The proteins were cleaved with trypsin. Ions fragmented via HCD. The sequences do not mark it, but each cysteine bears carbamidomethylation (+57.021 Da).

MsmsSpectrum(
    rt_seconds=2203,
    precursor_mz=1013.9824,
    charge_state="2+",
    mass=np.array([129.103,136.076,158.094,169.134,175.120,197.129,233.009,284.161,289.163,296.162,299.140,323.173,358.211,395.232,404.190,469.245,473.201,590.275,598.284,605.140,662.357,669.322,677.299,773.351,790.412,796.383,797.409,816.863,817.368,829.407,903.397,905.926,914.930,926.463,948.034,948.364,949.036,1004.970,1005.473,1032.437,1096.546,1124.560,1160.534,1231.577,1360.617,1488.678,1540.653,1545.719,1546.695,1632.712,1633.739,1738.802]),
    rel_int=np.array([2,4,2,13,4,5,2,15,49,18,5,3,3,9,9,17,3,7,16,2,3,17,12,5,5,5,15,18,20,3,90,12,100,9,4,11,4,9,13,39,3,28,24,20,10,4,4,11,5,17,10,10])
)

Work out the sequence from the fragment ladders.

Precursor (2+) at m/z 1013.9824: neutral mass 2025.950 Da.

y series | from C-terminus | start H2O + H+ (19.018):
y1 175.120: +156.102 = R
y ion 289.163: +114.043 = tentatively N, or G + G
y ion 404.190: +115.027 = D
y ion 590.275: +186.085 = W
y ion 677.299: +87.024 = S
y ion 903.397: +226.098 = a gap that fits E + P (order open)
y ion 1032.437: +129.040 = E
y ion 1160.534: +128.097 = K
y ion 1231.577: +71.043 = A
y ion 1360.617: +129.040 = E
y ion 1488.678: +128.061 = Q
y ion 1545.719: +57.041 = G
The gap from the last y ion to the whole peptide (MH+) is 481.24, which corresponds to an unread stretch

Here is the b series, read from the N-terminus and starting from a proton (1.007):
b ion 296.162: +295.155 = an unread stretch
b ion 395.232: +99.070 = V
b ion 796.383: +401.151 = an unread stretch
b ion 1124.560: +328.177 = an unread stretch
b ion 1738.802: +614.242 = an unread stretch
Spacing between the final b ion and MH+ minus water: 270.14 = a gap that fits N + R (order open)

Across the two ladders, b 395.232 to the complement of y 1545.719: 87.01 = S

The steps fix <gap 295.155>VSGQEAKE<gap 226.098>SWD<gap 114.043>R, where a mass stands for residues that they leave open.

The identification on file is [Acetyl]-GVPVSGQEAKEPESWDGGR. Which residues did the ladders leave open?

- [Acetyl]-GVP: calculated 295.153, observed 295.155
- PE: calculated 226.095, observed 226.098
- GG: calculated 114.043, observed 114.043
Its calculated mass is 2025.939 Da, and the precursor gives 2025.950.

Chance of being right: 99%
Ion assignments: 158.094: y1-NH3+, 169.134: internal-VP-CO, 175.120: y1+, 197.129: internal-VP, 284.161: internal-PVS, 289.163: y3+, 296.162: b3+, 395.232: b4+, 404.190: y4+, 469.245: internal-PVSGQ, 590.275: y5+, 598.284: internal-PVSGQE, 677.299: y6+, 773.351: y14++, 796.383: b8+, 816.863: y15++, 817.368: y15++ isotope, 903.397: y8+, 905.926: y17-H2O++, 914.930: y17++, 1004.970: prec-H2O++, 1005.473: prec-NH3++, 1032.437: y9+, 1124.560: b11+, 1160.534: y10+, 1231.577: y11+, 1360.617: y12+, 1488.678: y13+, 1545.719: y14+, 1632.712: y15+, 1738.802: b16+